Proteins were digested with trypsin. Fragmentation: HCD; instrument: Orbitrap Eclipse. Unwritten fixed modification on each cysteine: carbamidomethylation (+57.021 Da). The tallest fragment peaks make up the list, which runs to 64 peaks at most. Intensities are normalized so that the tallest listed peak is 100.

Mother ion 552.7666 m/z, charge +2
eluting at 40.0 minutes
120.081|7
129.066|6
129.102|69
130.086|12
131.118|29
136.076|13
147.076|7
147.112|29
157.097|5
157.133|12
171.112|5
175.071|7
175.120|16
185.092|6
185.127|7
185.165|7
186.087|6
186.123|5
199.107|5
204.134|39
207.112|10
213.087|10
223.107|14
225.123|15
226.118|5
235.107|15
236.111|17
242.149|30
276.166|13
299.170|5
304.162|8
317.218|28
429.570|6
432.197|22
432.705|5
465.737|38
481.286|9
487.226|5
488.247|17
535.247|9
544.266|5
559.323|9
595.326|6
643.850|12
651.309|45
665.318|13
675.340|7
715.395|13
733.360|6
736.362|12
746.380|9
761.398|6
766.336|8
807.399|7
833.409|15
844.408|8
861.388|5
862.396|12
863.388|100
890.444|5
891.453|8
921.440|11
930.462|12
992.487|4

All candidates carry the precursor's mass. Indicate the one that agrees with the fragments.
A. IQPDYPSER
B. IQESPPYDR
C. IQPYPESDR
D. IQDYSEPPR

A fits best.

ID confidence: 0.99
Matched peaks:
863.39 y7
651.31 y5
242.15 b2
432.20 y7++
488.25 y4
236.11 y4-NH3++
175.12 y1
225.12 b2-NH3
136.08 immonium Y
304.16 y2
766.34 y6
487.23 y8-H2O++